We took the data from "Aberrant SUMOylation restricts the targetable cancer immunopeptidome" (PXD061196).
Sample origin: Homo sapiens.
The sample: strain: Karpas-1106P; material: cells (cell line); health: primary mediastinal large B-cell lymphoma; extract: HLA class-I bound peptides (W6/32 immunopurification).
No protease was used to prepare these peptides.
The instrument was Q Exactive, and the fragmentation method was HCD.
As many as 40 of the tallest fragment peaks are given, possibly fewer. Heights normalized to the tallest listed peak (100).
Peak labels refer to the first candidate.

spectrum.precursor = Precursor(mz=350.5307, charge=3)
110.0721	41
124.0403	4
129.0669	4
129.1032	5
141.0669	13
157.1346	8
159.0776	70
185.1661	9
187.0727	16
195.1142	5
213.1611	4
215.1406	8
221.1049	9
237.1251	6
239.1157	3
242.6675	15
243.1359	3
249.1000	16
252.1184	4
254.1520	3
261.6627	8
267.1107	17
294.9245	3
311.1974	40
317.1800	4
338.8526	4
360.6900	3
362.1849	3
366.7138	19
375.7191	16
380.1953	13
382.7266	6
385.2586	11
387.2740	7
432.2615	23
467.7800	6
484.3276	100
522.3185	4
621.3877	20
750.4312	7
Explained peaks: 387.2740 (y3) | 484.3276 (y4) | 242.6675 (y4 2+) | 621.3877 (y5) | 311.1974 (y5 2+) | 750.4312 (y6) | 375.7191 (y6 2+) | 432.2615 (y7 2+) | 467.7800 (y8 2+) | 187.0727 (b2) | 366.7138 (y6-H2O 2+) | 159.0776 (a2) | 215.1406 (internal-LE-CO) | 239.1157 (internal-EH-CO) | 243.1359 (internal-LE) | 249.1000 (internal-EH-H2O) | 267.1107 (internal-EH) | 362.1849 (internal-LEH-H2O) | 380.1953 (internal-LEH) | 110.0721 (H immonium)
What it could be:
  DALEHPLRV 99%
Modifications: none; Error: +3.5 ppm; Intensity explained: 79%; Bonds covered: 6 of 8; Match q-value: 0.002; Species: Homo sapiens; Precursor neutral mass: 1048.570 Da; Order not shown by the fragments: L7-V9